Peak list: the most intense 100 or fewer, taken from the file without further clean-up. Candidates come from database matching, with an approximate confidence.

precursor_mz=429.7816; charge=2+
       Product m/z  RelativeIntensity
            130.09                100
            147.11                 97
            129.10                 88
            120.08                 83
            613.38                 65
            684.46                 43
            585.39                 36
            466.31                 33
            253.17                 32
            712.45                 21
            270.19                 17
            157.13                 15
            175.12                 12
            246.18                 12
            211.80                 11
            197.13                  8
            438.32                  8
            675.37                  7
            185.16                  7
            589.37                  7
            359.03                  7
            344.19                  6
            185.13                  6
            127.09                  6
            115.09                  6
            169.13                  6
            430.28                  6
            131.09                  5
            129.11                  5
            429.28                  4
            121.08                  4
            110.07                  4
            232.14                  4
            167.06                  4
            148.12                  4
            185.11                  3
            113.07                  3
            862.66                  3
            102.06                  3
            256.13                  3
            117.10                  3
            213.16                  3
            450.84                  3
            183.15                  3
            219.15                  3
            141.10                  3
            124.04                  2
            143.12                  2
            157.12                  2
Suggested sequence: LRPVFVK - 95%
Formula: C42H71N11O8 | Calculated monoisotopic mass: 857.5487 Da | Share of listed intensity explained: 83% | Cleavages seen: 4 of 6 | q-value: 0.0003 | Protein: Beta-ketothiolase BktB (bktB, Q0KBP1) | Position in protein: 232-238 | Observed mass: 857.549 Da
Identified fragments:
* 120.08 = imm F
* 121.08 = imm F M+1
* 129.10 = y1-H2O
* 129.11 = imm R
* 130.09 = y1-NH3
* 131.09 = y1-NH3 M+1
* 147.11 = y1
* 148.12 = y1 M+1
* 169.13 = PV-CO internal
* 197.13 = PV internal
* 246.18 = y2
* 253.17 = b2-NH3
* 270.19 = b2
* 344.19 = PVF internal
* 438.32 = a4
* 466.31 = b4
* 585.39 = a5
* 589.37 = y5
* 613.38 = b5
* 684.46 = a6
* 712.45 = b6

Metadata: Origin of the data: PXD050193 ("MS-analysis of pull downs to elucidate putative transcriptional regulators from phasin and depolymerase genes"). Biological source: Cupriavidus necator H16. The peptides come from proteins digested with trypsin. Measurements were performed with Q Exactive HF as the instrument. The software merged each recognised isotope cluster into one peak at charge 1.